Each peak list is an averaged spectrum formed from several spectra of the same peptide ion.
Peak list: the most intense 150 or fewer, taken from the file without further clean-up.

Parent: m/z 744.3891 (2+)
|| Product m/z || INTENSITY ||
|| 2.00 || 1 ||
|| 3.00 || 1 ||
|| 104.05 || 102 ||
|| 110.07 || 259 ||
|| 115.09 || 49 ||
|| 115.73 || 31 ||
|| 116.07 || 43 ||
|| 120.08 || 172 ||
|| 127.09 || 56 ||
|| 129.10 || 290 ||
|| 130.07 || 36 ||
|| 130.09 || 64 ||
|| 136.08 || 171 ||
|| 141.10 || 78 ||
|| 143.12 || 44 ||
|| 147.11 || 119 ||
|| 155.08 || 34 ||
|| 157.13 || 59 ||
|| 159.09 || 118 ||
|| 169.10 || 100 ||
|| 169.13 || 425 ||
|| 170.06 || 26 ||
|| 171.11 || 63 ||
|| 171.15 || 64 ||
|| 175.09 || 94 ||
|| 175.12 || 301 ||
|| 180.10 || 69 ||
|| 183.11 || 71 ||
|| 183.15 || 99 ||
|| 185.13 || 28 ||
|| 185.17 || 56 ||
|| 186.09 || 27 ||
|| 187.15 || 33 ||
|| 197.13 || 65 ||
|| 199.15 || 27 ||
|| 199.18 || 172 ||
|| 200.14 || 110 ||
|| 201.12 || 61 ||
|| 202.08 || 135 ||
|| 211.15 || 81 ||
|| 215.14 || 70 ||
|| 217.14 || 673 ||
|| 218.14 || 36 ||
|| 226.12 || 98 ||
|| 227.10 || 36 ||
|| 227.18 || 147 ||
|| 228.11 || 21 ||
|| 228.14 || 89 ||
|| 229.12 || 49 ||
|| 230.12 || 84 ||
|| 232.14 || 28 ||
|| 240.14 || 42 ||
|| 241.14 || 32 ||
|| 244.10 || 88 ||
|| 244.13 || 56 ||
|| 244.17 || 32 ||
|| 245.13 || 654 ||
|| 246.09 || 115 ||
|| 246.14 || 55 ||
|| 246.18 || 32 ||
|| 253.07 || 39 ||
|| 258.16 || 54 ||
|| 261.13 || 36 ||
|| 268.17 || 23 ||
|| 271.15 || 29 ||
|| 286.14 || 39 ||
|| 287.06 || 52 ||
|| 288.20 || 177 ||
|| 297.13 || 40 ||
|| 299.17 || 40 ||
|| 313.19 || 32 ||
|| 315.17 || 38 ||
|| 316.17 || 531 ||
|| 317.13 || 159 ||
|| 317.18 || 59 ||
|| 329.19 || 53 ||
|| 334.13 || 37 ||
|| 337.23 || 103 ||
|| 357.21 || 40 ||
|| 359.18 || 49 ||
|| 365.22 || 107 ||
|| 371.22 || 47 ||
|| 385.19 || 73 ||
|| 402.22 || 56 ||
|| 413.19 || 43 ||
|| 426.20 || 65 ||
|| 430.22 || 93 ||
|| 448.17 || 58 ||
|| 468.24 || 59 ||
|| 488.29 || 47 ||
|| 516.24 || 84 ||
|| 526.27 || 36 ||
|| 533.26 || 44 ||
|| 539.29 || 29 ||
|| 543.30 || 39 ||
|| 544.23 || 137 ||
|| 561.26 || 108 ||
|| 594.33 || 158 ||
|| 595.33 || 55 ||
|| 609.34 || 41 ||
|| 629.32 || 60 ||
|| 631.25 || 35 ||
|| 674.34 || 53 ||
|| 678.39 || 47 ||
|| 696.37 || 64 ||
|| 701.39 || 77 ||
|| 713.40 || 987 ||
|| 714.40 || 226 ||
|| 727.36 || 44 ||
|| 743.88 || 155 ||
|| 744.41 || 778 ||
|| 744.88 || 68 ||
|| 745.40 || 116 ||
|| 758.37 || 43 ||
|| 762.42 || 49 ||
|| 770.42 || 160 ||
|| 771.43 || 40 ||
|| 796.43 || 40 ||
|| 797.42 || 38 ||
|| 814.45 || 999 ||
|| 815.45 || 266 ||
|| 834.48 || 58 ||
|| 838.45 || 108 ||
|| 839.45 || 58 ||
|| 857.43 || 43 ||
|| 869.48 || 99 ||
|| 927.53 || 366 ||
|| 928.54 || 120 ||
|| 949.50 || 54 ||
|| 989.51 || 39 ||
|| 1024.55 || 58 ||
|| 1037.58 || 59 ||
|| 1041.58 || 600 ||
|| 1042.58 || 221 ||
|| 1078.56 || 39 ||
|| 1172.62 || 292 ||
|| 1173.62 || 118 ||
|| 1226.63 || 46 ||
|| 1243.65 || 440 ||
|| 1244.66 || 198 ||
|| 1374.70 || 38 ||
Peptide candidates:
1. IMAMNITPQAELR | 99%
Calculated monoisotopic mass: 1486.7636 Da; Matched intensity: 56%; Bonds covered: 10 of 12; Residues the ladder does not order: P8-Q9, A10-E11
Annotation:
104.05	imm M
175.12	y1
187.15	internal IT-28
197.13	internal IT-18
200.14	internal NI-28
215.14	internal IT
217.14	a2
218.14	a2 M+1
226.12	internal PQ
228.14	internal NI
245.13	b2
246.09	internal MN
246.14	b2 M+1
288.20	y2
316.17	b3
317.13	internal AMN
317.18	b3 M+1
329.19	internal NIT
334.13	internal MAM
357.21	y6^2
359.18	internal MNI
426.20	internal PQAE
430.22	internal AMNI
448.17	internal MAMN
488.29	y4
533.26	a5
539.29	internal PQAEL
544.23	b5-17
561.26	b5
674.34	b6
696.37	y6-17
713.40	y6
714.40	y6 M+1
758.37	b7-17
796.43	y7-18
797.42	y7-17
814.45	y7
815.45	y7 M+1
927.53	y8
928.54	y8 M+1
1024.55	y9-17
1041.58	y9
1042.58	y9 M+1
1172.62	y10
1173.62	y10 M+1
1226.63	y11-17
1243.65	y11
1244.66	y11 M+1
1374.70	y12

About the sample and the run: Sample source (organism): Escherichia coli. Fragmentation: HCD.